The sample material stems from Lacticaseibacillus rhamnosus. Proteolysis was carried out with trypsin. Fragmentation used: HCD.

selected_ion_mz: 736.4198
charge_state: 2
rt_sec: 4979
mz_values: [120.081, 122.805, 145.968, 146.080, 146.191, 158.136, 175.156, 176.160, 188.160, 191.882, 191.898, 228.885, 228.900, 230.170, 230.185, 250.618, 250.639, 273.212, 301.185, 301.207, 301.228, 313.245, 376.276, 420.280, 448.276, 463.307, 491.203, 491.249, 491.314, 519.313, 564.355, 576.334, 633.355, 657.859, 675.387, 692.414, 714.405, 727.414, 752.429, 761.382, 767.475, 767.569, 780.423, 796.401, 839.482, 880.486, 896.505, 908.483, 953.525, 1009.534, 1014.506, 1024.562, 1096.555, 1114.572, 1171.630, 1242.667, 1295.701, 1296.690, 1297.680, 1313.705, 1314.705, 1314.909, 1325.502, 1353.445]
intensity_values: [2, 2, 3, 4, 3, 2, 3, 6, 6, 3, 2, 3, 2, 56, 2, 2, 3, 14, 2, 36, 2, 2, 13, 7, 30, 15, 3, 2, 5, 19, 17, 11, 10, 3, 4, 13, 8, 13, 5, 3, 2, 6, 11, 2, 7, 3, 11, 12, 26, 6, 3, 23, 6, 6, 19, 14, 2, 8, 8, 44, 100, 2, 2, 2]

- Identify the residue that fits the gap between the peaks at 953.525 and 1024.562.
  The spacing of 71.037 matches alanine (A), whose residue mass is 71.037.

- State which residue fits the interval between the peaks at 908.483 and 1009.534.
  A residue mass of 101.048, that of threonine (T), matches the observed gap of 101.051.

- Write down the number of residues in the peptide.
  10 amino acid residues.

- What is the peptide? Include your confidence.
  (+229.16)-AFAGGFQTSK(+229.16), 99%

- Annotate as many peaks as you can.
  230.17 = intact tag, 301.21 = b1, 448.28 = b2, 953.53 = y7, 1024.56 = y8, 1171.63 = y9, 519.31 = b3, 564.36 = y3, 463.31 = y2, 273.21 = a1, 692.41 = y4, 727.41 = precursor-H2O^2, 376.28 = y1, 908.48 = b7, 896.51 = y6, 780.42 = b6, 576.33 = b4, 633.36 = b5, 839.48 = y5, 420.28 = a2, 1009.53 = b8, 1096.56 = b9, 491.31 = a3, 752.43 = a6, 675.39 = y4-NH3, 880.49 = a7, 120.08 = F immonium

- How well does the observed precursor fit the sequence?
  Error in ppm: +0.9 (calculated m/z 736.4191).

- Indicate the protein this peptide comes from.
  ATP synthase subunit alpha (atpA, A0A508Z424), residues 493 to 502.